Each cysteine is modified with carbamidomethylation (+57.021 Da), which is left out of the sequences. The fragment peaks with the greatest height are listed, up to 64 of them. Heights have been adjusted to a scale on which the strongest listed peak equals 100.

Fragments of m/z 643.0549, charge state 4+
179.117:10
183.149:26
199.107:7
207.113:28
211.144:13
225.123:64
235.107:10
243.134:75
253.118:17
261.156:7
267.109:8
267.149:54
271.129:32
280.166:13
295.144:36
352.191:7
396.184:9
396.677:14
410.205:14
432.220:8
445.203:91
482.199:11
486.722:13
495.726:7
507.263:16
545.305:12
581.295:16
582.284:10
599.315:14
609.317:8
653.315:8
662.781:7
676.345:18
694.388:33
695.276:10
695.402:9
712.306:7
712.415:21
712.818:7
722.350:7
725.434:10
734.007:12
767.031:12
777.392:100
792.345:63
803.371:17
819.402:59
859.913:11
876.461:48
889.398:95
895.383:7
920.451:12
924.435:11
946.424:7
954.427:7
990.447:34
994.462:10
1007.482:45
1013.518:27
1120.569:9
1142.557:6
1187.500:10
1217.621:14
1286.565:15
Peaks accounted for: a2 = 243.134; b2-H2O = 253.118; b2 = 271.129; b3-H2O = 352.191; y3 = 432.220; y8++ = 507.263; y4 = 545.305; y10++ = 653.315; y5 = 676.345; b7 = 722.350; y19+++ = 734.007; y20+++ = 767.031; y6 = 777.392; y13++ = 803.371; y14++ = 859.913; y7 = 876.461; y15++ = 924.435; y8 = 1013.518; y9 = 1142.557
First choice: (+42.01)-EVVAGSHELGQDYEHVTMLQER, probability 60%; or something unlisted, probability 40%
Measured neutral mass: 2568.190 Da

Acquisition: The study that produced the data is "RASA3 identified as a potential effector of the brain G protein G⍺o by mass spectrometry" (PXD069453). The sample originates from Mus musculus. Digested with trypsin. The experiment used Q Exactive Plus as its mass spectrometer.